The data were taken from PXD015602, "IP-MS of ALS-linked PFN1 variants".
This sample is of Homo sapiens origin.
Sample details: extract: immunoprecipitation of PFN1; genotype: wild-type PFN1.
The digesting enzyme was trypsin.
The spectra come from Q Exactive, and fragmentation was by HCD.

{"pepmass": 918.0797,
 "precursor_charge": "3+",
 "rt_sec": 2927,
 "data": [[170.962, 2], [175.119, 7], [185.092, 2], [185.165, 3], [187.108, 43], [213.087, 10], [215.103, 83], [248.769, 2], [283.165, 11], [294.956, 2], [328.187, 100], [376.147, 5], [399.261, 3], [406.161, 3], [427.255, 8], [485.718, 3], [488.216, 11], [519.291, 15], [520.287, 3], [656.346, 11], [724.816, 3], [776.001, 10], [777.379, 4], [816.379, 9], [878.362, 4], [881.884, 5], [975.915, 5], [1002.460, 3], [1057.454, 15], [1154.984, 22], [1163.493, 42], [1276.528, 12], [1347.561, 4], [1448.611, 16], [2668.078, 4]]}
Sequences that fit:
* DVLVPDYGMSNLTAC[+57.0215]NWC[+57.0215]HGTSVR 99%
Mods: carbamidomethylation on C15 and carbamidomethylation on C18
Formula: C116H178N34O38S3
Calculated mass: 2751.2203 Da
Precursor mass error: -1.1 ppm
Intensity explained: 87%
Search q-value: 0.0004
Organism: Homo sapiens
Precursor neutral mass: 2751.217 Da
Fragment annotation: b3 at 328.187 | b2 at 215.103 | a2 at 187.108 | y20(2+) at 1163.493 | y20-NH3(2+) at 1154.984 | y12 at 1448.611 | y18(2+) at 1057.454 | y5 at 519.291 | y10 at 1276.528 | y6 at 656.346 | int. PD at 213.087 | y7 at 816.379 | b4 at 427.255 | y1 at 175.119 | int. PDY at 376.147 | y15(2+) at 881.884 | y17(2+) at 975.915 | y11 at 1347.561 | y8 at 1002.460 | a4 at 399.261 | y12(2+) at 724.816 | int. PD-CO at 185.092